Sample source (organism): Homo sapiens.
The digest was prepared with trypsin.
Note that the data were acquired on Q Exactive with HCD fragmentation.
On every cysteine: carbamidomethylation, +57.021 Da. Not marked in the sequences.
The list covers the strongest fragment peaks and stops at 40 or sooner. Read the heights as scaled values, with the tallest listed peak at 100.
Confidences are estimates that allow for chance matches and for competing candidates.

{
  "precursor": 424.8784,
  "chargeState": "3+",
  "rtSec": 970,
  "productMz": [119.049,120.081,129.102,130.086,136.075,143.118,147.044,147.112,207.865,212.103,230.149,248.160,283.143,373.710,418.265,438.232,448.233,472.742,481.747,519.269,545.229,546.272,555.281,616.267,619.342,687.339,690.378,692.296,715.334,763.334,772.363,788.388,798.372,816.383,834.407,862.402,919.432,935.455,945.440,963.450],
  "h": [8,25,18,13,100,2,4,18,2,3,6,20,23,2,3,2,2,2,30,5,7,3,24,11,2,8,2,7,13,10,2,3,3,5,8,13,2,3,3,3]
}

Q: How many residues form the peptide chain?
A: Residue count: 11.

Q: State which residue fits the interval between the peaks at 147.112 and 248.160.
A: Observed 101.048, residue mass 101.048, matched to threonine (T).

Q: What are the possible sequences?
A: YFSERGDAVTK (near certain)

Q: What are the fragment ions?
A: 120.081 (imm. F) | 129.102 (y1-18) | 130.086 (y1-17) | 136.075 (imm. Y) | 147.112 (y1) | 230.149 (y2-18) | 248.160 (y2) | 283.143 (a2) | 373.710 (y7^2+) | 418.265 (y4) | 438.232 (y8^2+) | 472.742 (y9-18^2+) | 481.747 (y9^2+) | 546.272 (y10-18^2+) | 555.281 (y10^2+)

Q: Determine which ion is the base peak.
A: The peak at m/z 136.075 is the ion imm. Y, which here means the immonium ion of tyrosine.

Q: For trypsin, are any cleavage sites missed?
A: Total missed: 1 (after R5).